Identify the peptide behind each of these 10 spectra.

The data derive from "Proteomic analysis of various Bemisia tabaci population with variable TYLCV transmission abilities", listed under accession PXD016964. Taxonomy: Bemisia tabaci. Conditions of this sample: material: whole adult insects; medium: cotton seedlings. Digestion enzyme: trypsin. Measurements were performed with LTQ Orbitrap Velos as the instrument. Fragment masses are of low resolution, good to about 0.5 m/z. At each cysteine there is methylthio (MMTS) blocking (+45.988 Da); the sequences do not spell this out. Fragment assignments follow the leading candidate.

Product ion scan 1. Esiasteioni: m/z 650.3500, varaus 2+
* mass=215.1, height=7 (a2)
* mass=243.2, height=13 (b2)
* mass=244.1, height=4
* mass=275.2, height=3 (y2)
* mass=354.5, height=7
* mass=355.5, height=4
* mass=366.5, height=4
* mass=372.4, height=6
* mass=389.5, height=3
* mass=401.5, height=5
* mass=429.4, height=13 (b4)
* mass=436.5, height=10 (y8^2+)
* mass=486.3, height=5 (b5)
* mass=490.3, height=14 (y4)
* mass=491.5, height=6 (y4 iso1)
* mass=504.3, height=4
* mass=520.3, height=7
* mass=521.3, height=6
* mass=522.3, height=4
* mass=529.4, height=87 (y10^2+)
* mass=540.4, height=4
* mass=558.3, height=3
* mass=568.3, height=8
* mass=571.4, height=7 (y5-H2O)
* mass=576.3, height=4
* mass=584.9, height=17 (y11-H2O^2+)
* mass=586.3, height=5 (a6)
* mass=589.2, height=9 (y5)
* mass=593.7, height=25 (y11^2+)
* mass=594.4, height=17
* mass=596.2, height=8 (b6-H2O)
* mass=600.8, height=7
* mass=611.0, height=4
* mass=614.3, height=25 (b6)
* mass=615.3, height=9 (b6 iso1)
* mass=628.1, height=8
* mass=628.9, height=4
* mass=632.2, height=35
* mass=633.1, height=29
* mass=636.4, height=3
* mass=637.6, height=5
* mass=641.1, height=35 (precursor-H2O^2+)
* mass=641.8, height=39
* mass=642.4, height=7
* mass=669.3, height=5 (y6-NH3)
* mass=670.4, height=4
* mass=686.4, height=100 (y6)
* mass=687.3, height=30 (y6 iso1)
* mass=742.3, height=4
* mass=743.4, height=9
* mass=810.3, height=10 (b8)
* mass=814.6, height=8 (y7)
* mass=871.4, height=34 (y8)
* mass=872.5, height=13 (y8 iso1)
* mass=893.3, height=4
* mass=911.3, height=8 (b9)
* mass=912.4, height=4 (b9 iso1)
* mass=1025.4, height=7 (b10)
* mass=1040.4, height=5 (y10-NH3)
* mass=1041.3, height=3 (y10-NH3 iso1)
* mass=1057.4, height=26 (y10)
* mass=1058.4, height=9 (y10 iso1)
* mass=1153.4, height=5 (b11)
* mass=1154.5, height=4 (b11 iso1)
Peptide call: IEGEGKPVTNQK
Reliability: firm
Close rivals: none in contention
Chemical formula: C55H94N16O20 | Intensity explained: 70% | Residues whose order the peaks leave open: G3-E4

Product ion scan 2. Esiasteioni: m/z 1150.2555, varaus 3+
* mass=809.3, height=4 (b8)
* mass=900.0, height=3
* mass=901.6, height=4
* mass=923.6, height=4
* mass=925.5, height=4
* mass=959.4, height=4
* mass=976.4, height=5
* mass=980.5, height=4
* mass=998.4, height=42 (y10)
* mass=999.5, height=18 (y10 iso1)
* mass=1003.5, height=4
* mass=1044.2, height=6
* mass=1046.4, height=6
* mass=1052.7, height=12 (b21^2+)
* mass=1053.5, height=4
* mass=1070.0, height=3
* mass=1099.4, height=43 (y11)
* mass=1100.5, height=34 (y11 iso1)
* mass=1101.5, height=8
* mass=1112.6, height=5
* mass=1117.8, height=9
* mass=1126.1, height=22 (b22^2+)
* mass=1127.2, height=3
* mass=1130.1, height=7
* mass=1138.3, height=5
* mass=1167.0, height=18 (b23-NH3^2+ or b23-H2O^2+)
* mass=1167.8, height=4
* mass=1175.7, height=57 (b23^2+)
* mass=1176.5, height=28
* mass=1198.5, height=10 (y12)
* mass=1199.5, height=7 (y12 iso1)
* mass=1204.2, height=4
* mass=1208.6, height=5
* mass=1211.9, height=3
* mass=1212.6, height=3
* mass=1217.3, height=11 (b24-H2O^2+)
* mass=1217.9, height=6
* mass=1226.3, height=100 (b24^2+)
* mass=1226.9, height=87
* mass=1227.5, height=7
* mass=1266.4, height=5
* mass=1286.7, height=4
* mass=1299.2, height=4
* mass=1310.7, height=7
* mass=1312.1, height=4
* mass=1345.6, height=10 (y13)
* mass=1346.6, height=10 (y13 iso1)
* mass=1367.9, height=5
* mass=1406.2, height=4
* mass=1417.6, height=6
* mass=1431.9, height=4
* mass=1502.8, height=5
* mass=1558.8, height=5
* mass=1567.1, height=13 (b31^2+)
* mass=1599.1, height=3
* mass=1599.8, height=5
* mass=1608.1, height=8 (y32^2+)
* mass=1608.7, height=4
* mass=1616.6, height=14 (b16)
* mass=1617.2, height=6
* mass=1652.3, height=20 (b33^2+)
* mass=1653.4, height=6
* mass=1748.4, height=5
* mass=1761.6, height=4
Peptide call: HPVGISAFNISYSDAGLFGVAFVTPGQQAAEVAK
Reliability: good
Close rivals: none in contention
Chemical formula: C158H238N40O47 | Intensity explained: 59% | Residues whose order the peaks leave open: H1-P2, V3-F8, N9-G16, L17-A21, P25-E31, V32-A33

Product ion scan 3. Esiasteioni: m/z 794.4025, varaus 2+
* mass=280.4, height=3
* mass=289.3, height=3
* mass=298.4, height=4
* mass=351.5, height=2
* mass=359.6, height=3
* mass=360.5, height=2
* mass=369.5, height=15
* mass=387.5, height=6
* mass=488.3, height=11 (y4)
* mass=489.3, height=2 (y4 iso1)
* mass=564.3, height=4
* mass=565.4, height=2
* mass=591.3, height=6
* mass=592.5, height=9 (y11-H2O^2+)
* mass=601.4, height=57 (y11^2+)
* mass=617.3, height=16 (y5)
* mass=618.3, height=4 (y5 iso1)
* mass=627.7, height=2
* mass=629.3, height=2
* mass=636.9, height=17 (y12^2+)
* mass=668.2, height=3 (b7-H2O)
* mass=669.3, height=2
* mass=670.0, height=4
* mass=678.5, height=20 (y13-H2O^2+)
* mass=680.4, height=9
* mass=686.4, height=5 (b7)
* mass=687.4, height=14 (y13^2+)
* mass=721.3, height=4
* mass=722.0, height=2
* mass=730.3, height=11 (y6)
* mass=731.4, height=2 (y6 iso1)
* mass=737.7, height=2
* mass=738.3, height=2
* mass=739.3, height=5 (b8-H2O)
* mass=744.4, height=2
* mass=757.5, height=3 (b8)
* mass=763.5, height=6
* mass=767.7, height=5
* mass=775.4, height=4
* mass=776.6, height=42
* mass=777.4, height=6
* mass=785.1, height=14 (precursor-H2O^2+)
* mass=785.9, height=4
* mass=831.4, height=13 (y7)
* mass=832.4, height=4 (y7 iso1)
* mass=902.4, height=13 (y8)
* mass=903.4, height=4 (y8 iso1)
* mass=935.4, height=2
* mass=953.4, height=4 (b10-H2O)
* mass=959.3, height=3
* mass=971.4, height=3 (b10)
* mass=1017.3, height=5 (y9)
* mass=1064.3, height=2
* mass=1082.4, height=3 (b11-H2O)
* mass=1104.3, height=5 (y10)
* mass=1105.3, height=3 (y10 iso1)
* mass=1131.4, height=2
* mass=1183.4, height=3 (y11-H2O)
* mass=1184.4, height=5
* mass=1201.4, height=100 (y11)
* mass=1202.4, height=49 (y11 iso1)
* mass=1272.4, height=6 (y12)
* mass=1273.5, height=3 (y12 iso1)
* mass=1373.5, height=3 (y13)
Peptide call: LTTAPSDATLEQANR
Reliability: firm
Close rivals: none in contention
Chemical formula: C65H110N20O26 | Intensity explained: 71% | Residues whose order the peaks leave open: L1-T2, Q12-R15

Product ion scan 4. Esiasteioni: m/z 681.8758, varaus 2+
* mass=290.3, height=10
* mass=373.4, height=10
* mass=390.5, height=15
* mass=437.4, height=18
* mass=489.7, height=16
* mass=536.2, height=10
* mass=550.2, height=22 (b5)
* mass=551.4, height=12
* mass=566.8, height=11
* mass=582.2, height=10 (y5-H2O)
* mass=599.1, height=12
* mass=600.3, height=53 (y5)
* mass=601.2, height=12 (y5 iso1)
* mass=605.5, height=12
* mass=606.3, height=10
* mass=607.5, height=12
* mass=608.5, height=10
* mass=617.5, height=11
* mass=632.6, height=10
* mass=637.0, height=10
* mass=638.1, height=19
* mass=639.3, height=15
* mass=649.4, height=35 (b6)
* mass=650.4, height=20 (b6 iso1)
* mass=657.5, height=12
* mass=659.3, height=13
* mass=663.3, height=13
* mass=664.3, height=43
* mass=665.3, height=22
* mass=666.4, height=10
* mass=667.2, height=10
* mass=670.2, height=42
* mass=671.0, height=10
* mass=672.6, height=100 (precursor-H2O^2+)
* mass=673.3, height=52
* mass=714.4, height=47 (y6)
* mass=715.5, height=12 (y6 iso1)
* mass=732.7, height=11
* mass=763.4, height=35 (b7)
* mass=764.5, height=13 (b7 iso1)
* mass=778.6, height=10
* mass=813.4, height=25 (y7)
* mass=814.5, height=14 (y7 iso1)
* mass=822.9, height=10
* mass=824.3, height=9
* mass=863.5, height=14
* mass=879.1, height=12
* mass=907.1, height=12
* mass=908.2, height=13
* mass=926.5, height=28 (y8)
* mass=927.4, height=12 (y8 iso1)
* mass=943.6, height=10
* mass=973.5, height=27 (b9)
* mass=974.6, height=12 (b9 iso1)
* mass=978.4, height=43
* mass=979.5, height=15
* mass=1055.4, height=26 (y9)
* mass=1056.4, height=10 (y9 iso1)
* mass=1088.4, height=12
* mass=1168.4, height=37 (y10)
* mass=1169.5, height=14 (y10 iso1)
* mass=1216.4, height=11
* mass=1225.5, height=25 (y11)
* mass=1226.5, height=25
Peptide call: HGLELVNPINEK
Reliability: firm
Close rivals: none in contention
Chemical formula: C60H99N17O19 | Intensity explained: 47% | Residues whose order the peaks leave open: P8-I9, N10-K12

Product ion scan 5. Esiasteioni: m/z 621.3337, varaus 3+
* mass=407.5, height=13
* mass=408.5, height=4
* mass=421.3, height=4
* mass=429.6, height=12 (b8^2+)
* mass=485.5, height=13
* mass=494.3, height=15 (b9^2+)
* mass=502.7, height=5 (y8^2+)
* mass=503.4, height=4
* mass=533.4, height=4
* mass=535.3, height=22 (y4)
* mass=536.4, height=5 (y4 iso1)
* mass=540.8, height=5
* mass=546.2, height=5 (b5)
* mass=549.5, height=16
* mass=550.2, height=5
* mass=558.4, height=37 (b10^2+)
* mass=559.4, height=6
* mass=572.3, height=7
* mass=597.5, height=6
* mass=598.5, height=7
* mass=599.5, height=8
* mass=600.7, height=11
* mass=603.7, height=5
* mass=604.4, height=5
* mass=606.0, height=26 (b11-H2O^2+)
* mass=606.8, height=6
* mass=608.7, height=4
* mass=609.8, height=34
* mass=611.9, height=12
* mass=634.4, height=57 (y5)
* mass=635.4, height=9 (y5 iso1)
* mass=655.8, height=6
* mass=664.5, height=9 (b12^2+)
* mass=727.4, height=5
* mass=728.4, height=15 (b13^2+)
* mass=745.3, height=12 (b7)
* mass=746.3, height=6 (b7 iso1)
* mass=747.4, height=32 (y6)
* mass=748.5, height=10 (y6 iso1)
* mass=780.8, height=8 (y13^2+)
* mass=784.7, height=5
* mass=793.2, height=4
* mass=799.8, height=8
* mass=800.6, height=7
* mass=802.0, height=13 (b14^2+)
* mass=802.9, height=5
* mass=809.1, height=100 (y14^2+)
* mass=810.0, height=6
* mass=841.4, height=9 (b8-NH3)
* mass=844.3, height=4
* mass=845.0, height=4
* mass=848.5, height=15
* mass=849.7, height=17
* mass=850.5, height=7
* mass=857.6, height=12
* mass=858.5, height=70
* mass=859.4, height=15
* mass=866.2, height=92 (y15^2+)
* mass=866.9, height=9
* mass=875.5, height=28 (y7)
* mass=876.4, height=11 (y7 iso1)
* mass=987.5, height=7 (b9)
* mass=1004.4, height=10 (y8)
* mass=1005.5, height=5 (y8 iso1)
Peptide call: MNGDKAQIEQIVQFLK
Reliability: firm
Close rivals: none in contention
Chemical formula: C82H136N22O25S | Intensity explained: 60% | Residues whose order the peaks leave open: D4-K5, A6-Q7, L15-K16

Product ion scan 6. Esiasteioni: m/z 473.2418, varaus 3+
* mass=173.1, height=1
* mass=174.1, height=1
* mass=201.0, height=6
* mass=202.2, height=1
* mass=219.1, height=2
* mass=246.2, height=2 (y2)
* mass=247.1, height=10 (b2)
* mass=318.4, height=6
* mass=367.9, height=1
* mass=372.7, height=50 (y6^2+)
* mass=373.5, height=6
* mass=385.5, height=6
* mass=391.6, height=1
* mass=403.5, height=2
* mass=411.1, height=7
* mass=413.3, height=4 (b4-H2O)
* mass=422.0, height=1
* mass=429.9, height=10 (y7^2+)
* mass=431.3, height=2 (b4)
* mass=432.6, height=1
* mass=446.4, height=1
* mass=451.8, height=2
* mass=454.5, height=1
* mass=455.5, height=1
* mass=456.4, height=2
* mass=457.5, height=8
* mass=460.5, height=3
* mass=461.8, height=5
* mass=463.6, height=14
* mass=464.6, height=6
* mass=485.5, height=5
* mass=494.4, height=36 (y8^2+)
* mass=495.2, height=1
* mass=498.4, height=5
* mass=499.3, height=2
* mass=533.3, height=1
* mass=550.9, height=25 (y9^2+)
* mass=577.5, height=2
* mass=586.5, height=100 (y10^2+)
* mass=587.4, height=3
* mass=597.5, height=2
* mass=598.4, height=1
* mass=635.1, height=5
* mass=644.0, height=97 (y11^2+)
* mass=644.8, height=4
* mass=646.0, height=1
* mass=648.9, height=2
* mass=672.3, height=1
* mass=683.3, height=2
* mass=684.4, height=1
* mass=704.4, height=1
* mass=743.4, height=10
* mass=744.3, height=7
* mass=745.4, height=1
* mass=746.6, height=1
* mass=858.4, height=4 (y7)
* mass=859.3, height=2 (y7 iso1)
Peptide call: MDALENQLKEAR
Reliability: firm
Close rivals: none in contention
Chemical formula: C58H100N18O21S | Intensity explained: 70% | Residues whose order the peaks leave open: Q7-E10, A11-R12

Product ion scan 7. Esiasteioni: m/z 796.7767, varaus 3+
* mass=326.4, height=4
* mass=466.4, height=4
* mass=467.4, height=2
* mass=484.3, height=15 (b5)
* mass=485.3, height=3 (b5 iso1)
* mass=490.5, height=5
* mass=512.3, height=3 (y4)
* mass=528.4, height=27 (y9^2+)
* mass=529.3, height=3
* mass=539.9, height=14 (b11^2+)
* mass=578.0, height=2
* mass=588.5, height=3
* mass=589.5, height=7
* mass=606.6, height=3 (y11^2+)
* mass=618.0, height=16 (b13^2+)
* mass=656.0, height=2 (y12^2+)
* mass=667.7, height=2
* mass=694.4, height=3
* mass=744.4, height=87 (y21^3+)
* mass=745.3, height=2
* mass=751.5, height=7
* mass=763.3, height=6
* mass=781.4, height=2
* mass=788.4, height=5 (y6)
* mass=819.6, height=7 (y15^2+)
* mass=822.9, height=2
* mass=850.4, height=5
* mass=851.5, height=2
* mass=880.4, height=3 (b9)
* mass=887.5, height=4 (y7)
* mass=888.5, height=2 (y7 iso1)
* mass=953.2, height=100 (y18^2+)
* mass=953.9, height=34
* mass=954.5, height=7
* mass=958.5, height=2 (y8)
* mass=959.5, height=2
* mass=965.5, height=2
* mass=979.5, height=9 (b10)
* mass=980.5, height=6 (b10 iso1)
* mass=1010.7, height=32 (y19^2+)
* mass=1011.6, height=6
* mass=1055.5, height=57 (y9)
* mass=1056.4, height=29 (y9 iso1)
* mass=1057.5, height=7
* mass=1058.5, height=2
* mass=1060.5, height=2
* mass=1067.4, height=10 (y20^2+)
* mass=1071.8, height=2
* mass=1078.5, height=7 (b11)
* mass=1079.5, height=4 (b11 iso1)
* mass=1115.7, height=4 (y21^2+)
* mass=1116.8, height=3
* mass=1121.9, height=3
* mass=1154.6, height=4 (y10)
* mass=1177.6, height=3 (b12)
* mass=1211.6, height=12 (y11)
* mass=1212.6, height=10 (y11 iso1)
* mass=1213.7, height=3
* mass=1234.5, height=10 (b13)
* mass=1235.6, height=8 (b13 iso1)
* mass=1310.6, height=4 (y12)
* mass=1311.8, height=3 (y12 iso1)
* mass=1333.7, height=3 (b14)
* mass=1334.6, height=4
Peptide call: TGPLDPAVEVVVGVPAVYLEHVK
Reliability: firm
Close rivals: none in contention
Chemical formula: C111H178N26O32 | Intensity explained: 79% | Residues whose order the peaks leave open: T1-G2, P6-V8, Y18-L19, E20-K23

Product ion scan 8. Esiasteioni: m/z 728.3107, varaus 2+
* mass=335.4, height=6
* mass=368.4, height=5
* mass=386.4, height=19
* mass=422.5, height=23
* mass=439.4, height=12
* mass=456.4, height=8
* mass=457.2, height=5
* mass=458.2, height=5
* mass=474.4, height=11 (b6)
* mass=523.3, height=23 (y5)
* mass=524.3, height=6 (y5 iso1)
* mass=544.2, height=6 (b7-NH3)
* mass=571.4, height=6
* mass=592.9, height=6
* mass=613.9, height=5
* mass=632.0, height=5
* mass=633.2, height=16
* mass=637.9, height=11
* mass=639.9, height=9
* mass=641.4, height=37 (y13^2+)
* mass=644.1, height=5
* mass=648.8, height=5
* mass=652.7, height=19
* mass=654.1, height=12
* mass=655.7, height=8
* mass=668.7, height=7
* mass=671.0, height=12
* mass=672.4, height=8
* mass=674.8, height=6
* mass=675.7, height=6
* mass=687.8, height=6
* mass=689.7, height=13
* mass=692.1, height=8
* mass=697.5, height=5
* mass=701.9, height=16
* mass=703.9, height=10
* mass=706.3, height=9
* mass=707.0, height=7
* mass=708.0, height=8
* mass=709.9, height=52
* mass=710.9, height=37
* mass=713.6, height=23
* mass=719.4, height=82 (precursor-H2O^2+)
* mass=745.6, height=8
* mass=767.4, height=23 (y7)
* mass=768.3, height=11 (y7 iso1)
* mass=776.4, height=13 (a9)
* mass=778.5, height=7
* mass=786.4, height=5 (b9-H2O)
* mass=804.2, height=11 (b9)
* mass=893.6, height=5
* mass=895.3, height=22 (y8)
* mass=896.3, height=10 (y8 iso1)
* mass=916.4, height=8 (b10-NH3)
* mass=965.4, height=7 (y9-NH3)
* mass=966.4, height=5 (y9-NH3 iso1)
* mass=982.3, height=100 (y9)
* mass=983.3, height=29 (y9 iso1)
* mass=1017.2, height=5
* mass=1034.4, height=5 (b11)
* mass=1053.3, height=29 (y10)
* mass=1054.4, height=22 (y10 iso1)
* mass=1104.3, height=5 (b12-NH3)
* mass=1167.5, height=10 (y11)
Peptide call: SSGGNASQDETSTSK
Reliability: firm
Close rivals: none in contention
Chemical formula: C54H90N18O29 | Intensity explained: 52% | Residues whose order the peaks leave open: S12-K15

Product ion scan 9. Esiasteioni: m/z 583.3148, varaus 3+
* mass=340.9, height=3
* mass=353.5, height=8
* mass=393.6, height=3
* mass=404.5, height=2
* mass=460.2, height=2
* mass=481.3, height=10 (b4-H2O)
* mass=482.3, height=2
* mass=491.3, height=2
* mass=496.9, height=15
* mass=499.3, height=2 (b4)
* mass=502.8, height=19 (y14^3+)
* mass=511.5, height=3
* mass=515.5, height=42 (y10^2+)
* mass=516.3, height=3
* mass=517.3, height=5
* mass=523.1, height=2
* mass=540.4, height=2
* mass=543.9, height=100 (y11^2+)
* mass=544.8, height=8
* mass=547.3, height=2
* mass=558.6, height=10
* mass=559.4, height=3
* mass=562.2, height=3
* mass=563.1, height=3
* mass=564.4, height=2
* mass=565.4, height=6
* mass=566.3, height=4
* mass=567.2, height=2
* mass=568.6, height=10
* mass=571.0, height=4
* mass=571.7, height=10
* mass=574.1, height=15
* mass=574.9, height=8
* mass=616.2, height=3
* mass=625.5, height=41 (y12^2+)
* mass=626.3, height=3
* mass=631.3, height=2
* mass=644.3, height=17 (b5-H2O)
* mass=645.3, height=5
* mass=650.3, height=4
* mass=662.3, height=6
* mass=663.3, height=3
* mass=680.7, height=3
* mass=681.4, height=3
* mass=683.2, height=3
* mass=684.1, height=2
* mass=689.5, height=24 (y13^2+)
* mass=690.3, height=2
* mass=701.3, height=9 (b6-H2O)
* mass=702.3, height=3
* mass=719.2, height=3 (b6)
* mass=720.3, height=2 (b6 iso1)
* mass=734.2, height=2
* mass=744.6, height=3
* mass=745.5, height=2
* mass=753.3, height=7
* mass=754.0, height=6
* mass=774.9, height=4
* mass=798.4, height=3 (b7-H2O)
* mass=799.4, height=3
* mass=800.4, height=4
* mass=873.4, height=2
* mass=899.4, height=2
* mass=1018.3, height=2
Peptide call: EIQQYGPPGVRPGPPR
Reliability: good
Close rivals: none in contention
Chemical formula: C78H122N24O22 | Intensity explained: 55% | Residues whose order the peaks leave open: E1-I2, P7-R16

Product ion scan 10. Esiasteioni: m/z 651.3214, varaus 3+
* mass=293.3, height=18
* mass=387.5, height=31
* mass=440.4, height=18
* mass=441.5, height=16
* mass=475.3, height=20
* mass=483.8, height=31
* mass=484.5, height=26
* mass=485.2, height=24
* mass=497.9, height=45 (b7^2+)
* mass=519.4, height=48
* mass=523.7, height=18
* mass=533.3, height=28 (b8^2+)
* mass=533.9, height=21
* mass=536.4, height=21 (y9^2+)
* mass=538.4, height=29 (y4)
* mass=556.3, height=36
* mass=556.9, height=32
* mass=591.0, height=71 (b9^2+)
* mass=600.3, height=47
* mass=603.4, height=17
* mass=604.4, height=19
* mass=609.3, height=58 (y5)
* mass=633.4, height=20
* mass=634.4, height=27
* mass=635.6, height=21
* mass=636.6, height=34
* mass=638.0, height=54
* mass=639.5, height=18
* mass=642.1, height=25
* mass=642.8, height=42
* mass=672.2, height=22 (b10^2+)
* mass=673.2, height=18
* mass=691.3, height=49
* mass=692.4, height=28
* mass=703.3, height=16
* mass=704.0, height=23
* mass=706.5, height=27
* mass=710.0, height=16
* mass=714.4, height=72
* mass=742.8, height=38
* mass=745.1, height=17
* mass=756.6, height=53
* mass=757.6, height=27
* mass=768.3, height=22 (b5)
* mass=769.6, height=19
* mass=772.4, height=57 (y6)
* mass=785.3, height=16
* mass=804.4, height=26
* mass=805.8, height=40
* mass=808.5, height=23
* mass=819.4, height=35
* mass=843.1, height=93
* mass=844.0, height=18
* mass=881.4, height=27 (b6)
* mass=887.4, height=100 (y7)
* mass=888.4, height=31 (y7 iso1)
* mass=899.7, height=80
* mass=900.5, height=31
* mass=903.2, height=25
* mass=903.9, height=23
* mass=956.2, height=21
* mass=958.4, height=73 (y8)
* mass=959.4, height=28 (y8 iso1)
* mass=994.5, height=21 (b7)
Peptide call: WDRFYLLADYADYIK
Reliability: firm
Close rivals: none in contention
Chemical formula: C95H130N20O25 | Intensity explained: 30% | Residues whose order the peaks leave open: W1-Y5, D12-K15